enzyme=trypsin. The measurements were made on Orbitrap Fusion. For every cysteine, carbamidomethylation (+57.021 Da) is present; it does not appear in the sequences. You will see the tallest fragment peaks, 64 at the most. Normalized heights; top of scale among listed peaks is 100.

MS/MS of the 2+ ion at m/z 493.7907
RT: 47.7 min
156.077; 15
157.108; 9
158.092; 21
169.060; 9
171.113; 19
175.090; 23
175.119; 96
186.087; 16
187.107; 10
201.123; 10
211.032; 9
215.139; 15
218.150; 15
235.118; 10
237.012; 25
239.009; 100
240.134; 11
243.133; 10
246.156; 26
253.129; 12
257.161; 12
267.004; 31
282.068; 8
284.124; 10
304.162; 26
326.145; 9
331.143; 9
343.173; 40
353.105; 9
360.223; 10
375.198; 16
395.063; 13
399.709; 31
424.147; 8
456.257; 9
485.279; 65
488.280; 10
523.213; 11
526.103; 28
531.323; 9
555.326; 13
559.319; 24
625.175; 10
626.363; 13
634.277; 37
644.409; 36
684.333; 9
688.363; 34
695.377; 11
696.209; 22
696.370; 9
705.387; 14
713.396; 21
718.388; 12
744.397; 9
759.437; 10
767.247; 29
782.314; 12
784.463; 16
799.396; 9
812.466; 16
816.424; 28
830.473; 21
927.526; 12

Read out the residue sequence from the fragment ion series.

At charge 2+, a precursor m/z of 493.7907 gives a neutral mass of 985.567 Da.

Reading from the C-terminal end, the y series starts at water plus a proton (19.018):
y1 175.119: +156.101 = R
y? 531.323: +356.204 = unidentified residues
y? 644.409: +113.086 = L/I
y? 759.437: +115.028 = D
y? 830.473: +71.036 = A
From the end of the y ladder to the whole peptide (MH+): 156.10 = R

b series, N-terminal residue first, counted from a proton (1.007):
b? 343.173: +342.166 = a gap (could be R + W, in either order)
b? 456.257: +113.084 = L/I
b? 555.326: +99.069 = V
b? 626.363: +71.037 = A
b? 713.396: +87.033 = S
b? 812.466: +99.070 = V
Remainder from the last b ion to MH+ minus water: 156.10 = R

The spectrum is assigned to RADLVASVR, calculated mass 985.567 Da. The masses do not tell L from I, so that choice is not read from the ladders.

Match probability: 0.99
Assignments: 175.119 (y1), 485.279 (parent-NH3 2+), 343.173 (b3), 644.409 (y6), 830.473 (y8), 713.396 (b7), 158.092 (y1-NH3), 812.466 (b8), 784.463 (a8), 555.326 (b5), 626.363 (b6), 257.161 (y2-NH3), 759.437 (y7), 531.323 (y5), 456.257 (b4), 696.370 (b7-NH3), 157.108 (y1-H2O), 326.145 (b3-NH3)
Probably co-isolated: AVQEALEAR (2+), giving 171.113 (b2), 246.156 (y2), 375.198 (y3), 488.280 (y4), 559.319 (y5), 688.363 (y6), 816.424 (y7)